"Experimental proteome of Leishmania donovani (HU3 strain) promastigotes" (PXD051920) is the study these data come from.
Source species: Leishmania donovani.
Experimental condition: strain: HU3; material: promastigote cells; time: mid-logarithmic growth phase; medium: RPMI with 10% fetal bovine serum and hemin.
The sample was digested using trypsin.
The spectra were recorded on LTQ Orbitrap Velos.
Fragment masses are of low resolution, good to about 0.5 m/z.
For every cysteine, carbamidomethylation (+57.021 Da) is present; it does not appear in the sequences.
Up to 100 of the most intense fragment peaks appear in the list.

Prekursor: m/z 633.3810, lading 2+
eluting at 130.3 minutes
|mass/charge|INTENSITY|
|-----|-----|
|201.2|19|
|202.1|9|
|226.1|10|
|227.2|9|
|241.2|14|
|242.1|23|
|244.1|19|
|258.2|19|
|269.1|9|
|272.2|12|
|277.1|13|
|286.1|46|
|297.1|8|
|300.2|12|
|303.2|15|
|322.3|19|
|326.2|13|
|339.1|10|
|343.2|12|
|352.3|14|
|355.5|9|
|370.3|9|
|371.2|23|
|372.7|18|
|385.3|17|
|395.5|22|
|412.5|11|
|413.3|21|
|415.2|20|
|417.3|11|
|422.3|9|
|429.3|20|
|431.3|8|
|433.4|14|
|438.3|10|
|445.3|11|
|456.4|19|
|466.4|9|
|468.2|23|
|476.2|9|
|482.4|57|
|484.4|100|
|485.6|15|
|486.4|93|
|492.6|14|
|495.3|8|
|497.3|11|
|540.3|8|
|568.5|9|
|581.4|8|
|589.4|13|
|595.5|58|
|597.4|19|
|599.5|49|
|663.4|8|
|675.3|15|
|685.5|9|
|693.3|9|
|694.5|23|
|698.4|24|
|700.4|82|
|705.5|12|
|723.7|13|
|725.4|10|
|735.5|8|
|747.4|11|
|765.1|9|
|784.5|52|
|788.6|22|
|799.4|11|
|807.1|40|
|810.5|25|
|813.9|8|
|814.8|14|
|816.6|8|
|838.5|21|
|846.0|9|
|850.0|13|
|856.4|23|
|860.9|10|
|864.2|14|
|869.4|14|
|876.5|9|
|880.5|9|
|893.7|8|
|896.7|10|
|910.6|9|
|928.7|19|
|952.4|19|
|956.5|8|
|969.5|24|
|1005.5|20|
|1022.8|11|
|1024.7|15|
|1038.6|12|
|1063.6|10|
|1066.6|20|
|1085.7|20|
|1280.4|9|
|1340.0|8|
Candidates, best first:
- IQQAMVLPLPR [90%]
PTMs: none; Elemental formula: C57H100N16O14S; Theoretical neutral mass: 1264.7326 Da; Precursor mass error: +11.7 ppm; Intensity explained: 17%; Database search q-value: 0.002; Order taken from the database: I1-Q2, A4-M5, P10-R11
Annotation:
  242.1 b2
  272.2 y2
  352.3 b3-H2O
  370.3 b3
  385.3 y3
  413.3 a4 or y7^2
  482.4 y4
  595.5 y5
  694.5 y6
  784.5 b7
  896.7 y8
  1024.7 y9